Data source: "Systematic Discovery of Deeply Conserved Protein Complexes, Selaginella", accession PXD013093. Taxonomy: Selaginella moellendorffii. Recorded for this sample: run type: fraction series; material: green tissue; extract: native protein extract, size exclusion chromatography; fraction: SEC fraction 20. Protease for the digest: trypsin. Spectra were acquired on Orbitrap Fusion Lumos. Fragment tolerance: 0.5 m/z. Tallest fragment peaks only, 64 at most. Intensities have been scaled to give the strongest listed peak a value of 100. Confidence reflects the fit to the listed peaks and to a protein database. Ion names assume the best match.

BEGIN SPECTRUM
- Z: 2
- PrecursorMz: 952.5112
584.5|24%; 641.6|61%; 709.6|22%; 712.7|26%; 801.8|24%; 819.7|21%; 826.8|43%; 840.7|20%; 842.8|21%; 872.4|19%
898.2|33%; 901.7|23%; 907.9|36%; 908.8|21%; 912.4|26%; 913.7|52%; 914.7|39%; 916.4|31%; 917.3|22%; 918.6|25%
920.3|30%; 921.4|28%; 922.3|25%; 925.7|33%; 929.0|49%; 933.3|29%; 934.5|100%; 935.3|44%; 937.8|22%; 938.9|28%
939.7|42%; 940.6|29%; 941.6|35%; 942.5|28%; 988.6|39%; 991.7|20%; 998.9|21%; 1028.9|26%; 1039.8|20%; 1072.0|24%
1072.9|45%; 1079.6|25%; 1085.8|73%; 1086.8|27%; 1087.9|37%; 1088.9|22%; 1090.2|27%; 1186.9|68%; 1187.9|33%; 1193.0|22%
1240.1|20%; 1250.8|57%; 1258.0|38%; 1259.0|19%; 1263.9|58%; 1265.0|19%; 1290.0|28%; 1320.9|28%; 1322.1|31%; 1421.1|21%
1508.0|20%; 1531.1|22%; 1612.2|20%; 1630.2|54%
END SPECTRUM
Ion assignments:
584.5 → y5
641.6 → y6
712.7 → y7
826.8 → y8
913.7 → y9
1028.9 → y10
1085.8 → y11
1186.9 → y12
1258.0 → y13
1421.1 → y14
1508.0 → y15
819.7 → b8
991.7 → b10
1193.0 → b12
1263.9 → b13
1320.9 → b14
1531.1 → b16
1630.2 → b17
801.8 → b8-H2O
1086.8 → y11 13C
1187.9 → y12 13C
1259.0 → y13 13C
1265.0 → b13 13C
Possible peptides:
  VALLSYATGDSNAGPLVQK (confidence 0.99)
Share of listed intensity explained: 39%
Backbone bonds with an ion: 13 of 18
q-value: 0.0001
Taxon: Selaginella moellendorffii
Order not shown by the fragments: V1-L4, P15-L16, Q18-K19